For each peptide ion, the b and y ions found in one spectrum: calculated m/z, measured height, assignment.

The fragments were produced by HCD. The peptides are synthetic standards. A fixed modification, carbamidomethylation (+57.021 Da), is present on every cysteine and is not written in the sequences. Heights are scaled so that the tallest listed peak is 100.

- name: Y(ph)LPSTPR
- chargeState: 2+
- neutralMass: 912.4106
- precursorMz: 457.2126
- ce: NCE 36
175.119; 5 <y1>
272.172; 11 <y2>
279.156; 28 <y5++>
373.219; 9 <y3>
460.251; 36 <y4>
557.304; 100 <y5>

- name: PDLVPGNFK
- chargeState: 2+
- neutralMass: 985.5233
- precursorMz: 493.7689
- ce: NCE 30
147.113; 9 <y1>
213.087; 41 <b2>
294.181; 5 <y2>
326.171; 50 <b3>
408.224; 2 <y3>
425.239; 9 <b4>
465.246; 3 <y4>
562.298; 100 <y5>
661.367; 16 <y6>
774.451; 12 <y7>
889.478; 17 <y8>

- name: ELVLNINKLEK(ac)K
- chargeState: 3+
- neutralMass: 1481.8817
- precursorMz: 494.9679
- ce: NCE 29
147.113; 5 <y1>
243.134; 7 <b2>
317.218; 13 <y2>
344.224; 2 <y5++>
401.245; 8 <y6++>
446.261; 7 <y3>
457.787; 18 <y7++>
462.779; 3 <b8++>
514.809; 72 <y8++>
559.345; 12 <y4>
571.351; 100 <y9++>
620.885; 49 <y10++>
677.427; 3 <y11++>
687.440; 5 <y5>
801.483; 17 <y6>
914.567; 6 <y7>
924.551; 2 <b8>
1028.610; 6 <y8>

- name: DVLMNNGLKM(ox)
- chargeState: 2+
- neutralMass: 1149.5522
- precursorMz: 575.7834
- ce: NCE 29
166.053; 50 <y1>
215.103; 100 <b2>
294.148; 38 <y2>
328.187; 63 <b3>
407.232; 4 <y3>
412.194; 6 <y7++>
459.227; 7 <b4>
464.254; 15 <y4>
468.736; 46 <y8++>
578.297; 25 <y5>
692.340; 85 <y6>
744.334; 4 <b7>
823.380; 91 <y7>
936.464; 66 <y8>

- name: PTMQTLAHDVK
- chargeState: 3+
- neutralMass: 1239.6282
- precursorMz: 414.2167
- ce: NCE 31
147.113; 62 <y1>
199.108; 41 <b2>
246.181; 100 <y2>
249.637; 16 <y4++>
285.156; 10 <y5++>
330.148; 18 <b3>
341.698; 5 <y6++>
361.208; 36 <y3>
392.222; 3 <y7++>
440.721; 6 <b8++>
456.251; 5 <y8++>
458.207; 37 <b4>
498.267; 54 <y4>
521.771; 11 <y9++>
559.254; 32 <b5>
569.304; 98 <y5>
572.295; 10 <y10++>
672.339; 4 <b6>
682.388; 31 <y6>
743.376; 3 <b7>
783.436; 53 <y7>
911.495; 23 <y8>

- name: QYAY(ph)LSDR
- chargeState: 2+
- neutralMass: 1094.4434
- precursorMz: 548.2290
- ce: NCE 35
175.119; 73 <y1>
290.146; 14 <y2>
292.129; 2 <b2>
363.166; 3 <b3>
377.178; 55 <y3>
402.668; 16 <y6++>
490.262; 84 <y4>
733.292; 72 <y5>
804.329; 100 <y6>
967.392; 16 <y7>

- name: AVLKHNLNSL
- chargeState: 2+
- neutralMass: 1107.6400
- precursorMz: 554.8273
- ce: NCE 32
110.071; 11 <imm. H>
132.102; 22 <y1>
171.113; 100 <b2>
219.134; 67 <y2>
284.197; 22 <b3>
332.200; 28 <b6++>
388.742; 17 <b7++>
445.764; 44 <b8++>
469.775; 28 <y8++>
489.280; 28 <b9++>
663.394; 44 <b6>
697.363; 28 <y6>
776.478; 50 <b7>
825.458; 33 <y7>
890.521; 28 <b8>
938.542; 39 <y8>

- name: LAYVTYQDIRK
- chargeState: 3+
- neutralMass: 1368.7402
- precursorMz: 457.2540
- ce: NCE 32
147.113; 3 <y1>
185.128; 28 <b2>
208.653; 2 <y3++>
303.214; 8 <y2>
330.195; 3 <y5++>
348.192; 5 <b3>
411.727; 17 <y6++>
416.298; 51 <y3>
462.251; 42 <y7++>
511.785; 23 <y8++>
531.325; 24 <y4>
593.317; 16 <y9++>
628.835; 11 <y10++>
659.383; 45 <y5>
822.447; 46 <y6>
923.495; 100 <y7>
1022.563; 20 <y8>

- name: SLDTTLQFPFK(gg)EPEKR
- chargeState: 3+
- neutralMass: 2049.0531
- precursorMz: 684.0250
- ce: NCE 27
175.119; 4 <y1>
201.123; 27 <b2>
303.214; 5 <y2>
316.150; 13 <b3>
417.198; 4 <b4>
518.246; 2 <b5>
529.309; 10 <y4>
572.809; 26 <y8++>
631.330; 2 <b6>
646.343; 30 <y9++>
658.352; 7 <y5>
710.373; 20 <y10++>
766.915; 28 <y11++>
817.438; 28 <y12++>
867.962; 31 <y13++>
900.490; 5 <y6>
925.476; 100 <y14++>
1047.558; 3 <y7>
1144.611; 29 <y8>
1291.679; 9 <y9>
1419.738; 3 <y10>

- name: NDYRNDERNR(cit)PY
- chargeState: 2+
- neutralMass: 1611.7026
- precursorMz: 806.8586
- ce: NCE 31
230.077; 2 <b2>
279.134; 28 <y2>
532.231; 2 <b8++>
549.242; 11 <b4>
610.792; 5 <y9++>
667.795; 8 <b10++>
692.324; 100 <y10++>
706.363; 3 <y5>
778.311; 36 <b6>
835.406; 16 <y6>
907.354; 5 <b7>
1063.455; 1 <b8>
1064.476; 2 <y8>
1177.498; 1 <b9>

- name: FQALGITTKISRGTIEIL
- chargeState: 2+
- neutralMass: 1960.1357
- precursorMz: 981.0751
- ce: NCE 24
132.102; 3 <y1>
276.134; 15 <b2>
347.171; 24 <b3>
460.255; 9 <b4>
517.277; 7 <b5>
630.361; 11 <b6>
731.409; 4 <b7>
737.922; 7 <b14++>
751.451; 7 <y14++>
794.464; 25 <b15++>
801.483; 3 <y7>
807.993; 14 <y15++>
832.456; 5 <b8>
843.512; 23 <y16++>
858.986; 54 <b16++>
888.515; 16 <y8>
915.528; 100 <b17++>
1001.599; 14 <y9>
1073.635; 6 <b10>
1129.694; 4 <y10>
1230.742; 11 <y11>
1331.789; 26 <y12>
1501.895; 19 <y14>